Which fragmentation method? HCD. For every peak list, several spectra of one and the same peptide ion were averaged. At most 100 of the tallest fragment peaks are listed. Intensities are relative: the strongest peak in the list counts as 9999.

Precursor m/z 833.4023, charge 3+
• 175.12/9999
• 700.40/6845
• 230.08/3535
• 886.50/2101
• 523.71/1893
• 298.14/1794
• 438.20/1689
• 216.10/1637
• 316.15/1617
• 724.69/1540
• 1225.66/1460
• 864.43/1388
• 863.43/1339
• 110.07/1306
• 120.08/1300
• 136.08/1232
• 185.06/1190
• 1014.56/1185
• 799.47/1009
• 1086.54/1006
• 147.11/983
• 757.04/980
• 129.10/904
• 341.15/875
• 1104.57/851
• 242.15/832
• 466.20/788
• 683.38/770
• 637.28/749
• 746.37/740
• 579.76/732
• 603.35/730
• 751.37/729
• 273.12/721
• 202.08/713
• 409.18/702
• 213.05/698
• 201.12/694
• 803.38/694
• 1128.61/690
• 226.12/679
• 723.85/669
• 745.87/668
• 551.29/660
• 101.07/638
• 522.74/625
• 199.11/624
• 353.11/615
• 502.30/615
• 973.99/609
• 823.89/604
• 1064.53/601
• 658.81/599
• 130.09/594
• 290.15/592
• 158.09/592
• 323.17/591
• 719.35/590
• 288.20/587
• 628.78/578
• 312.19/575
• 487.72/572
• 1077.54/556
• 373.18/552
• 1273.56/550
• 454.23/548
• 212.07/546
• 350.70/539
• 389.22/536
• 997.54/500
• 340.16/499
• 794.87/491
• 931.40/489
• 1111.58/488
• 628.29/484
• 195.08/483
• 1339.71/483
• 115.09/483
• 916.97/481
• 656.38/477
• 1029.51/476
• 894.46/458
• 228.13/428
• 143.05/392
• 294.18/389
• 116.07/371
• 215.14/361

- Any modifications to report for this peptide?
  Modified: yes (a potassium ion in place of a proton on D6).

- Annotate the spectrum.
  y1: 175.12
y2: 290.15
y3: 389.22
y4: 502.30
y5: 603.35
y6: 700.40
y6++: 350.70
y7: 799.47
y8: 886.50
y9: 1014.56
y10: 1128.61
y11: 1225.66
y12: 1339.71
y17++: 973.99
y19++: 1086.54
y19+++: 724.69
y20+++: 757.04
b2: 230.08
b8: 931.40
b11: 1273.56
y1-NH3: 158.09
y2-NH3: 273.12
y6-NH3: 683.38
y9-NH3: 997.54
y10-NH3: 1111.58
y18-NH3++: 1029.51
y19-H2O++: 1077.54
b2-H2O: 212.07
b2-NH3: 213.05
a2: 202.08
int. PT: 199.11
int. TL: 215.14
int. QS: 216.10
int. PQ: 226.12
int. LN: 228.13
int. PTL-H2O: 294.18
int. PTL: 312.19
int. PPQ: 323.17
int. PNQ: 340.16
imm(Q): 101.07

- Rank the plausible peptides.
  DNPPQDLIDLNPNQSVPTLVDR plus a potassium ion in place of a proton (+37.956 Da), site not determined, near certain, 99%